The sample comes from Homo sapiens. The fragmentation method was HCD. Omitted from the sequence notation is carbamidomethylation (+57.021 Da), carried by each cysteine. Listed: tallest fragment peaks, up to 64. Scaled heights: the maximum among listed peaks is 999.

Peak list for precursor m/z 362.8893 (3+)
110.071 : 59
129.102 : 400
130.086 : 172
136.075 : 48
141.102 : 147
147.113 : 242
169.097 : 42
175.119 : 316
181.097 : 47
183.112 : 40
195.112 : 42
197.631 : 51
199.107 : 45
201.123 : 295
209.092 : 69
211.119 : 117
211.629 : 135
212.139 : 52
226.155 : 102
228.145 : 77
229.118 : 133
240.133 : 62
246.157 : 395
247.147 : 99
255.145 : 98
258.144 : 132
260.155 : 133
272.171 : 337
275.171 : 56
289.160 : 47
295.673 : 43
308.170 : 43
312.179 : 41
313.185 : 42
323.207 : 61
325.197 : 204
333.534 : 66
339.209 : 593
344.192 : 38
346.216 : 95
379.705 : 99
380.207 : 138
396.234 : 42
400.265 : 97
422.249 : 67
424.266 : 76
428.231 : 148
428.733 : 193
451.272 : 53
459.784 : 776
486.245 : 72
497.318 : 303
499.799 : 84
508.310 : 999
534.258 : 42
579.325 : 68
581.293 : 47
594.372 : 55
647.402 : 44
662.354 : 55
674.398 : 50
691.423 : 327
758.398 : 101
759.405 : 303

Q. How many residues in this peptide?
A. The peptide has 10 residues.

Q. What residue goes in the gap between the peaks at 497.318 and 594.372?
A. The observed gap, 97.054, agrees with the residue mass of proline (P), 97.053.

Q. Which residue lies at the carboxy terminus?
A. Arginine, R.

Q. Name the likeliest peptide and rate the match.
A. APARPPPKPR
Estimated confidence: secure, 99%

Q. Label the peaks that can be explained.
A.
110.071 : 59 ?
129.102 : 400 ?
130.086 : 172 ?
136.075 : 48 ?
141.102 : 147 a2+
147.113 : 242 ?
169.097 : 42 b2+
175.119 : 316 y1+
181.097 : 47 ?
183.112 : 40 ?
195.112 : 42 internal-PP
197.631 : 51 ?
199.107 : 45 ?
201.123 : 295 ?
209.092 : 69 ?
211.119 : 117 ?
211.629 : 135 ?
212.139 : 52 a3+
226.155 : 102 internal-PK
228.145 : 77 internal-AR
229.118 : 133 ?
240.133 : 62 b3+
246.157 : 395 ?
247.147 : 99 b5++
255.145 : 98 y2-NH3+
258.144 : 132 ?
260.155 : 133 ?
272.171 : 337 y2+
275.171 : 56 ?
289.160 : 47 ?
295.673 : 43 b6++
308.170 : 43 ?
312.179 : 41 ?
313.185 : 42 ?
323.207 : 61 internal-PPK
325.197 : 204 internal-PAR
333.534 : 66 ?
339.209 : 593 y9+++
344.192 : 38 ?
346.216 : 95 y6++
379.705 : 99 ?
380.207 : 138 ?
396.234 : 42 b4+
400.265 : 97 y3+
422.249 : 67 internal-PARP
424.266 : 76 y7++
428.231 : 148 ?
428.733 : 193 ?
451.272 : 53 y8-NH3++
459.784 : 776 y8++
486.245 : 72 ?
497.318 : 303 y4+
499.799 : 84 y9-NH3++
508.310 : 999 y9++
534.258 : 42 ?
579.325 : 68 ?
581.293 : 47 ?
594.372 : 55 y5+
647.402 : 44 ?
662.354 : 55 ?
674.398 : 50 y6-NH3+
691.423 : 327 y6+
758.398 : 101 ?
759.405 : 303 ?